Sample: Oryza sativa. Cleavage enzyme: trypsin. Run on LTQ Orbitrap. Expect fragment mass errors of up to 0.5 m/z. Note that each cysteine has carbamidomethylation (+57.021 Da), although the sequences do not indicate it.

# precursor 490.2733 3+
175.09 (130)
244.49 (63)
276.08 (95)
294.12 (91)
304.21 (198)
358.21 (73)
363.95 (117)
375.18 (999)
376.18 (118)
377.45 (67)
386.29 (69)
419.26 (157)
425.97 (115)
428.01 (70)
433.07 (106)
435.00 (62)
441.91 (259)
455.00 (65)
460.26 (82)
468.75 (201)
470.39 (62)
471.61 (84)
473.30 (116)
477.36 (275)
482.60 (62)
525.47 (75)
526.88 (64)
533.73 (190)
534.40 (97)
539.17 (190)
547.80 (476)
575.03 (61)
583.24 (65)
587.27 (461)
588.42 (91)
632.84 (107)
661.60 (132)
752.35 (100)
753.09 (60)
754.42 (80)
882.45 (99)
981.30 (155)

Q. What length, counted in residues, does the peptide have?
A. 12 residues long.

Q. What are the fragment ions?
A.
y1	175.09
y2	304.21
y3	375.18
y5	587.27
y5++	294.12
y8++	471.61
y10++	632.84
y11++	661.60
b6	754.42
b7	882.45
b7++	441.91
b9++	547.80
b10++	583.24
y4-H2O	470.39
y3 M+1	376.18
y5 M+1	588.42

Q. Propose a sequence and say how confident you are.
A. FGWHLLQVLAER (0.99)